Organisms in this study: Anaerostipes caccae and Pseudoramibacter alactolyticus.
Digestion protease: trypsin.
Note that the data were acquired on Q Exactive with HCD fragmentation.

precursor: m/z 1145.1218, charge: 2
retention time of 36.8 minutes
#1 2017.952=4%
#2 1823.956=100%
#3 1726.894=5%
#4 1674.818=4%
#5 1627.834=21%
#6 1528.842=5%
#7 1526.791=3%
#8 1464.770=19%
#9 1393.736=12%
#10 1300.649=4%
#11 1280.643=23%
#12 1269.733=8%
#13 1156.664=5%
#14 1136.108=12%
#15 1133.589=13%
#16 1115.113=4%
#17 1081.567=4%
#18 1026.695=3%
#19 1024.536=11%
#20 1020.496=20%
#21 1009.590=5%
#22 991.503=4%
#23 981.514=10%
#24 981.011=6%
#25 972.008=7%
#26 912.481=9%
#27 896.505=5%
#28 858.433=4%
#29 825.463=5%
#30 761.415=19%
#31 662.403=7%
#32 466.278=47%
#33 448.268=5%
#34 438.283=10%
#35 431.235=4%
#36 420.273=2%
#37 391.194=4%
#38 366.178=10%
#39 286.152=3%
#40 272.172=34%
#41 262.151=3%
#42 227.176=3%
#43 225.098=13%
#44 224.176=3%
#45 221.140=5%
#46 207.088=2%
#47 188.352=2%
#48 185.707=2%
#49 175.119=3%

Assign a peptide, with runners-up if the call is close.
KISHPVYALFIGSDIKEESR (confident, 99%)

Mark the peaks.
175.119 = y1, 207.088 = internal SH-H2O, 224.176 = b2-H2O, 225.098 = internal SH, 262.151 = y2, 391.194 = y3, 438.283 = a4, 448.268 = b4-H2O, 466.278 = b4, 662.403 = b6, 761.415 = y6, 825.463 = b7, 858.433 = y7-H2O, 896.505 = b8, 912.481 = y16^2, 972.008 = y17-H2O^2, 981.011 = y17^2, 981.514 = y17^2 iso1, 1009.590 = b9, 1020.496 = y9, 1024.536 = y18^2, 1133.589 = y10, 1136.108 = parent-H2O^2, 1156.664 = b10, 1269.733 = b11, 1280.643 = y11, 1393.736 = y12, 1464.770 = y13, 1627.834 = y14, 1726.894 = y15, 1823.956 = y16

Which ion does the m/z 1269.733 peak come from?
It is b11 at m/z 1269.733: the first 11 residues (KISHPVYALFI), charge 1+.

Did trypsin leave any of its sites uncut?
2 found, after K1 and K16.

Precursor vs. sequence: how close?
The expected m/z is 1145.1155, making the error +5.5 ppm.

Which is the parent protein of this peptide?
Electron transfer flavoprotein FAD-binding domain protein (etfA, B0MCR0, Anaerostipes caccae), residues 101 to 120.